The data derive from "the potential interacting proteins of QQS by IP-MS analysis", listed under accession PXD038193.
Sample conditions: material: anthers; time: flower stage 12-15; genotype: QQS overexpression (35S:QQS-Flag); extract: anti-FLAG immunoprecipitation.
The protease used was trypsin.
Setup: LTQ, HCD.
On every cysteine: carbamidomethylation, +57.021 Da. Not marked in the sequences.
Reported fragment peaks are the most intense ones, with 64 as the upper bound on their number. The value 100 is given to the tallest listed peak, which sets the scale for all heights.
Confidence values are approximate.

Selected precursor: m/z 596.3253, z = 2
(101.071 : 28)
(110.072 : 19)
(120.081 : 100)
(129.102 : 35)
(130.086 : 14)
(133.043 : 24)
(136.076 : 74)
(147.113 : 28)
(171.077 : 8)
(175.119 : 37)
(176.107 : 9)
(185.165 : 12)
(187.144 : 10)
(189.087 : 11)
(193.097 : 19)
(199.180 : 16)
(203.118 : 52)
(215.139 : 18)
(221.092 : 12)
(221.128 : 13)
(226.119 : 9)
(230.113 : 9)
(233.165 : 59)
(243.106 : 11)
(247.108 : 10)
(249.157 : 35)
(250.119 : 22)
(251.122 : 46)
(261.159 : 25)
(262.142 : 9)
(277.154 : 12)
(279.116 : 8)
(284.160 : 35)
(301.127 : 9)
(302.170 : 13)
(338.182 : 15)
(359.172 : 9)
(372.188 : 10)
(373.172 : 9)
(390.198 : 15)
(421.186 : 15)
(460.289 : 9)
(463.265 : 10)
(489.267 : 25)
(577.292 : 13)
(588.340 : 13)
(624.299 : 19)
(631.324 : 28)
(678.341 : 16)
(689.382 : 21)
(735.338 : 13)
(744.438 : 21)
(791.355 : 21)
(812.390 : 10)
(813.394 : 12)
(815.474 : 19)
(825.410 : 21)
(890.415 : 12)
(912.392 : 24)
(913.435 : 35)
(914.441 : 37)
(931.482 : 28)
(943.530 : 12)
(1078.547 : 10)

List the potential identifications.
1. IFNQTVVQDK, confident, 99%

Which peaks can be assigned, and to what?
101.071 → imm(Q)
120.081 → imm(F)
129.102 → y1-H2O
130.086 → y1-NH3
147.113 → y1
233.165 → a2
261.159 → b2
262.142 → y2
372.188 → y3-H2O
373.172 → y3-NH3
390.198 → y3
489.267 → y4
588.340 → y5
689.382 → y6
931.482 → y8
1078.547 → y9

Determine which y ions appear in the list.
y1, y2, y3, y4, y5, y6, y8 and y9.

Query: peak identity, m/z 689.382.
Assignment for m/z 689.382: y6, i.e. the last 6 residues (TVVQDK), charge 1+.